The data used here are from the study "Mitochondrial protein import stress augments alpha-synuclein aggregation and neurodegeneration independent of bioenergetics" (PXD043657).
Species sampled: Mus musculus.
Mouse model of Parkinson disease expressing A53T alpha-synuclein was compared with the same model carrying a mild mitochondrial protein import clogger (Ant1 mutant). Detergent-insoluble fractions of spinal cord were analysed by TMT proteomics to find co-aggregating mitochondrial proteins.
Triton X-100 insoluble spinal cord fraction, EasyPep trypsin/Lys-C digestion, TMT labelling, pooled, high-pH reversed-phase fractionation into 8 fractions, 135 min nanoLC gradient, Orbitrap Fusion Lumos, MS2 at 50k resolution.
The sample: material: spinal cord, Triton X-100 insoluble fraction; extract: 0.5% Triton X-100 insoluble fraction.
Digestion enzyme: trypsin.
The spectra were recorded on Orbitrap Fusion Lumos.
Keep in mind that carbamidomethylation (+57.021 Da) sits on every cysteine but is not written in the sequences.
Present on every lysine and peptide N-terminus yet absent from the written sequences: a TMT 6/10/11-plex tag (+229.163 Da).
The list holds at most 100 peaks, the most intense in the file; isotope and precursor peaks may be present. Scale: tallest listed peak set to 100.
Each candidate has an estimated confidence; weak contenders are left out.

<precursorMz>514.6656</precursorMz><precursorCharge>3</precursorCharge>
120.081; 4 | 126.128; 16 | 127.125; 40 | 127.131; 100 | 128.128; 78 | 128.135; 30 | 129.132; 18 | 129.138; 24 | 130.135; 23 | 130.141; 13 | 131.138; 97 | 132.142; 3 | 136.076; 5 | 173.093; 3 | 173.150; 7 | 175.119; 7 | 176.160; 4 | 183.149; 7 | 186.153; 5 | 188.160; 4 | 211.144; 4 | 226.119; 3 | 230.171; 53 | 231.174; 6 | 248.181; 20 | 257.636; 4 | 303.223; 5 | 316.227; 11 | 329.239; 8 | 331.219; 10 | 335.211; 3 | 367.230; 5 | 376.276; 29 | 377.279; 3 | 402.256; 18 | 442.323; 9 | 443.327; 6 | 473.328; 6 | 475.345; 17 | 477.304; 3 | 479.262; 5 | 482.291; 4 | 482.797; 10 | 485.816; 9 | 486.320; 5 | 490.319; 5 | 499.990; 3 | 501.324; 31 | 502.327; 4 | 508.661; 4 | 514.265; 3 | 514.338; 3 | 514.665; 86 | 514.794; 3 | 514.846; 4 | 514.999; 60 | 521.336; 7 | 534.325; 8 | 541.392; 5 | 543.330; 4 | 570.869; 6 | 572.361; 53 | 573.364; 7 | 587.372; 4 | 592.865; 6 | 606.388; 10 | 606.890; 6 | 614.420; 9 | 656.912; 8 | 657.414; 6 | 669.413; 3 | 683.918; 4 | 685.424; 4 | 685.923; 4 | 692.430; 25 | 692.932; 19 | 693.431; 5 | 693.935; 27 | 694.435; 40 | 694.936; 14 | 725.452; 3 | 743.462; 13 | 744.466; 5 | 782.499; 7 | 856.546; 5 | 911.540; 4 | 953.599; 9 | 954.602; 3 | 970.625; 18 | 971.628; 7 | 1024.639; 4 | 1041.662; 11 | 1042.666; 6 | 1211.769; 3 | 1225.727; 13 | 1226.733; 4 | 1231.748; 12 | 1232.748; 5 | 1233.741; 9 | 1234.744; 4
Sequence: TAVAPIERVK (0.99)
Formula: C64[13C]8H126N16[15N]2O18
Mass error: +2.8 ppm
Share of listed intensity explained: 74%
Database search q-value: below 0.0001
Neutral mass: 1540.975 Da
Ions assigned:
m/z 127.13: reporter
m/z 131.14: reporter
m/z 514.67: prec(3+)
m/z 128.13: reporter
m/z 515.00: prec(3+) 13C
m/z 572.36: b4
m/z 230.17: tag ion
m/z 127.13: reporter
m/z 501.32: b3
m/z 128.14: reporter
m/z 376.28: y1
m/z 129.14: reporter
m/z 130.14: reporter
m/z 970.63: y6
m/z 402.26: b2
m/z 129.13: reporter
m/z 475.35: y2
m/z 126.13: reporter
m/z 130.14: reporter
m/z 743.46: y4-NH3
m/z 316.23: y3(2+)
m/z 1041.66: y7
m/z 606.39: y9(2+)
m/z 331.22: b1
m/z 485.82: y6(2+)
m/z 953.60: y6-NH3
m/z 614.42: y3-NH3
m/z 534.33: b8(2+)
m/z 573.36: b4 13C
m/z 782.50: b6
m/z 521.34: y7(2+)
m/z 183.15: internal PI-CO
m/z 971.63: y6 13C
m/z 473.33: a3
m/z 606.89: y9(2+) 13C
m/z 231.17: tag ion 13C
m/z 570.87: y8(2+)
m/z 1042.67: y7 13C
m/z 744.47: y4-NH3 13C
m/z 303.22: a1
m/z 856.55: y5-NH3
m/z 486.32: y6(2+) 13C
m/z 211.14: internal PI
m/z 1024.64: y7-NH3
m/z 911.54: b7
m/z 502.33: b3 13C
m/z 508.66: prec-H2O(3+)
m/z 669.41: b5
m/z 377.28: y1 13C
m/z 954.60: y6-NH3 13C
m/z 477.30: y6-NH3(2+)
m/z 1211.77: y9
m/z 132.14: reporter 13C